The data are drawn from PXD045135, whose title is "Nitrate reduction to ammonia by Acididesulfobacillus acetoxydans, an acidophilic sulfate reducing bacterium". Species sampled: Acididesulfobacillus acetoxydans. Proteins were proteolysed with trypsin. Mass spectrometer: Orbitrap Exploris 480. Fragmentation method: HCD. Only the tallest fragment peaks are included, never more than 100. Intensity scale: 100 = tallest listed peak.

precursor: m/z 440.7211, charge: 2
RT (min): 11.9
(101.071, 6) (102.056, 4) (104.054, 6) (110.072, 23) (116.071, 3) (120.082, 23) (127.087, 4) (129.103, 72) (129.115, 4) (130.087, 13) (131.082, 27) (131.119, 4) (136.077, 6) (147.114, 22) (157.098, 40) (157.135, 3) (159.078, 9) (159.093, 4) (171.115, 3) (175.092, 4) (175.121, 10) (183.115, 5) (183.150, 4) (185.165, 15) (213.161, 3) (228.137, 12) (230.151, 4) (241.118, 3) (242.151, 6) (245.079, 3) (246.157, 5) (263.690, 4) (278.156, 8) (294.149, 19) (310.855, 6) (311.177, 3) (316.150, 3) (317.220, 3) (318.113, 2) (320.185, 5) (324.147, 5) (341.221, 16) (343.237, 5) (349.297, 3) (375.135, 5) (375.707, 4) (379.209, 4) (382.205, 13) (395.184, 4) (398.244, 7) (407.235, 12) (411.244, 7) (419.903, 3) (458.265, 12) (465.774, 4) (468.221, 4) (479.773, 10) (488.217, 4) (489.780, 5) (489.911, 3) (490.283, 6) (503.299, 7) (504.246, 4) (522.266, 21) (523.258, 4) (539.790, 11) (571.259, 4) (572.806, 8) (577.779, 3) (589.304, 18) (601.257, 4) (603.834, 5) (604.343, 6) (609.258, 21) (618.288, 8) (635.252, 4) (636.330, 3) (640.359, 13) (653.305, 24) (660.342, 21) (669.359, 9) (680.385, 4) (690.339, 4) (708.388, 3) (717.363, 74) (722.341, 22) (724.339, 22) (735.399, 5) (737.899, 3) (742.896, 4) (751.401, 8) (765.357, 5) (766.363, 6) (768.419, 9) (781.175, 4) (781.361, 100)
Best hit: VGAMDLM(ox)K (confidence 99%)
Modified residues: oxidation on M7 | Intensity explained: 50% | Bonds covered: 7 of 7 | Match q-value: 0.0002 | From protein: Hut operon positive regulatory protein (DEACI_0873, A0A8S0WWE3) | Location: 46-53 | Species: Acididesulfobacillus acetoxydans | Precursor neutral mass: 879.428 Da
Assignments:
104.05,immonium M
129.10,a2
130.09,y1-NH3
147.11,y1
157.10,b2
228.14,b3
230.15,y2-CH4SO
294.15,y2
318.11,int. AMD
343.24,y3-CH4SO
375.14,int. GAMD
407.24,y3
458.27,y4-CH4SO
504.25,y4-H2O
522.27,y4
589.30,y5-CH4SO
653.31,y5
660.34,y6-CH4SO
717.36,y7-CH4SO
724.34,y6
781.36,y7